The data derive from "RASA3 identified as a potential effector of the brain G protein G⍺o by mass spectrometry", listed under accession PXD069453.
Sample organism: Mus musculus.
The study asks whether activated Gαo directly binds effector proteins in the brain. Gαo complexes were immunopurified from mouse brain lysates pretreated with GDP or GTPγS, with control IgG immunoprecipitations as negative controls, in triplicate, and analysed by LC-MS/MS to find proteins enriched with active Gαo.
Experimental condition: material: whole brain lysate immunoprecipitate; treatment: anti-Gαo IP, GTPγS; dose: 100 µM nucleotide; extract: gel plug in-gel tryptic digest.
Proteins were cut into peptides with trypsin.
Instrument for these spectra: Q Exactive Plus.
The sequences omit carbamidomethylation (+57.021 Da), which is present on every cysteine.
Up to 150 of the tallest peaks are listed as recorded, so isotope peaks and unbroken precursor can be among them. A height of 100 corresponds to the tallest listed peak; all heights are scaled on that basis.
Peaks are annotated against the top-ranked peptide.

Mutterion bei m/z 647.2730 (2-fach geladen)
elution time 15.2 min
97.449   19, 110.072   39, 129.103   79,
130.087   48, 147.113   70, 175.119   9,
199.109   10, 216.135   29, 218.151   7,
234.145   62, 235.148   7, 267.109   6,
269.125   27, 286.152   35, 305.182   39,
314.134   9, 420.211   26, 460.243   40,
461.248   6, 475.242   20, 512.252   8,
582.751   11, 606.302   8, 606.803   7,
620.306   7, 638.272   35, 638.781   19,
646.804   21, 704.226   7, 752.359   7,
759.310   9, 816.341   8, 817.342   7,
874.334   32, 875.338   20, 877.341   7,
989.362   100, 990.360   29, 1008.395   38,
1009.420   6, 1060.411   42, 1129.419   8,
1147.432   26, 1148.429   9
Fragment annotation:
129.103 y1-H2O
130.087 y1-NH3
147.113 y1
216.135 y2-H2O
234.145 y2
235.148 y2 iso1
269.125 b2-NH3
286.152 b2
305.182 y3
314.134 internal PES
420.211 y4
512.252 b4
582.751 y10^2
638.272 parent-H2O^2
759.310 b6
874.334 b7
875.338 b7 iso1
989.362 b8
990.360 b8 iso1
1008.395 y9
1060.411 b9
1129.419 b10-H2O
1147.432 b10
1148.429 b10 iso1
Top hit: ERPESCDDASK (very strong)
Share of listed intensity explained: 75%; Bonds covered: 8 of 10; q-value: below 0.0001; Source protein: Neuron navigator 1 (Nav1, Q8CH77); Order not shown by the fragments: P3-E4, S5-C6